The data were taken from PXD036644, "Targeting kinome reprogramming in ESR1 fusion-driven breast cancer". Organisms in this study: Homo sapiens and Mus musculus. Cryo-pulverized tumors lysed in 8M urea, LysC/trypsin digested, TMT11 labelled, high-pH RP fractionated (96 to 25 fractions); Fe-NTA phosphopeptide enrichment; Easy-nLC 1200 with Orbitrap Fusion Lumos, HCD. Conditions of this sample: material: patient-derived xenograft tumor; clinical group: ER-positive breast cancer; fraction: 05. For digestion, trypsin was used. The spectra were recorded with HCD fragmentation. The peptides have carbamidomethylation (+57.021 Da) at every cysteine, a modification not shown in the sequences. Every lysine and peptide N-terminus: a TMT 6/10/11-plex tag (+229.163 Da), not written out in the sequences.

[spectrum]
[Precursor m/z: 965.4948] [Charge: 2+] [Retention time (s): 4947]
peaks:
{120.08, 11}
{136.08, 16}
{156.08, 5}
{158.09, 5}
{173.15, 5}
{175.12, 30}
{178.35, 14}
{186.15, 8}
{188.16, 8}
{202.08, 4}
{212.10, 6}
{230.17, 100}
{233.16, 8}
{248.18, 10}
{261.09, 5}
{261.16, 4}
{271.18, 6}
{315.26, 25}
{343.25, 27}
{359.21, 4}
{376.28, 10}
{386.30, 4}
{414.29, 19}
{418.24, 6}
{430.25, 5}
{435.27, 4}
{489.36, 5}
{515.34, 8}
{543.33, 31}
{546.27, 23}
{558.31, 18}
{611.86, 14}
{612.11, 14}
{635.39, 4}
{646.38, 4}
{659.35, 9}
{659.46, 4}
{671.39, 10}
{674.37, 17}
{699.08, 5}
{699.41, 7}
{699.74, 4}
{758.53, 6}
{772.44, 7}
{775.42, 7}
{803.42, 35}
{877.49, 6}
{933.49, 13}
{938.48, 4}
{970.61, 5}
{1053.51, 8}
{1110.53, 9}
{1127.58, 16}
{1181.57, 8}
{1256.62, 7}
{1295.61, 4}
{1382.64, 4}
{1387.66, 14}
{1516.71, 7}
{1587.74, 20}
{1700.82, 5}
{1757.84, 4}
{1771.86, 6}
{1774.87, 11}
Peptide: IAEMEYSGANSIFLR
Probability correct: 99%
Could also be: none in contention
Monoisotopic mass: 1928.9869 Da; Bond coverage: 12 of 14; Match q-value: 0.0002; Observed mass: 1928.975 Da
Marked peaks: {"175.12": "y1", "435.27": "y3", "635.39": "y5", "877.49": "y8", "1127.58": "y10", "1256.62": "y11", "1387.66": "y12", "1516.71": "y13", "1587.74": "y14", "343.25": "b1", "414.29": "b2", "543.33": "b3", "674.37": "b4", "803.42": "b5", "1053.51": "b7", "1110.53": "b8", "1181.57": "b9", "1295.61": "b10", "1382.64": "b11", "158.09": "y1-NH3", "271.18": "y2-NH3", "418.24": "y3-NH3", "315.26": "a1", "386.30": "a2", "515.34": "a3", "646.38": "a4", "775.42": "a5", "202.08": "internal-NS", "233.16": "internal-IF-CO", "261.09": "internal-EM", "261.16": "internal-IF", "120.08": "imm(F)", "136.08": "imm(Y)", "230.17": "whole tag"}
Looks chimeric with: NSDLLTSPDVGLLK, 2+, precursor 965.57. Ions: y1 376.28, y2 489.36, b3 546.27, b4 659.35, y4 659.46, y5 758.53, b5 772.44, y7 970.61